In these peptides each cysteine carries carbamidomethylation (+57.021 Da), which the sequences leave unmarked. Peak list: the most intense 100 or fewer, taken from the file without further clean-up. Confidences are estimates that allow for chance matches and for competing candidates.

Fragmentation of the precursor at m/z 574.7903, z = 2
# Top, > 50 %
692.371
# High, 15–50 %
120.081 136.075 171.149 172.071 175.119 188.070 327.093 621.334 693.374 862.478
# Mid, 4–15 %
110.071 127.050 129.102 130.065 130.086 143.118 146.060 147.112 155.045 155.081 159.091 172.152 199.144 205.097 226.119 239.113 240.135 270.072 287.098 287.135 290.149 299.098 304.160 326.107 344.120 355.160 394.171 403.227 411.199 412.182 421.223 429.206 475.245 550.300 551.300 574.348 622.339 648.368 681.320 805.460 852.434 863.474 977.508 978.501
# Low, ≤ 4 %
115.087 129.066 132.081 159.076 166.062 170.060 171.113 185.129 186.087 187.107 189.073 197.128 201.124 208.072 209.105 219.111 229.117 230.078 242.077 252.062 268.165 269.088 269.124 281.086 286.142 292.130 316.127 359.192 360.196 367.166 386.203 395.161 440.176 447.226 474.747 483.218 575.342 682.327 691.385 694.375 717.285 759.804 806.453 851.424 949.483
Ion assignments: 692.37: y6, 693.37: y6 isotope, 175.12: y1, 621.33: y5, 327.09: b4-NH3, 862.48: y8, 120.08: imm(F), 172.07: b2, 550.30: y4, 977.51: y9, 270.07: b3-NH3, 155.05: b2-NH3, 805.46: y7, 287.10: b3, 622.34: y5 isotope, 290.15: int(AAF), 326.11: b4-H2O, 403.23: y3, 863.47: y8 isotope, 143.12: int(GI-CO), 287.14: y2-NH3, 344.12: b4, 304.16: y2, 551.30: y4 isotope, 269.09: b3-H2O, 694.38: y6 2nd isotope, 171.11: int(GI), 440.18: b5-NH3, 185.13: int(IA), 229.12: int(VQ[+0.9840]), 230.08: int(ND), 316.13: a4, 386.20: y3-NH3, 447.23: int(AFVQ[+0.9840]), 219.11: int(AF), 286.14: int(DGI), 201.12: int(VQ[+0.9840]-CO)
First choice: GNDGIAAFVQ[+0.9840]R [99%]
Mods: deamidation on Q10 | Chemical formula: C49H77N15O17 | Bonds covered: 9 of 10 | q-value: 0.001 | Measured neutral mass: 1147.566 Da

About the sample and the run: enzyme=trypsin. Acquired on Q Exactive with HCD.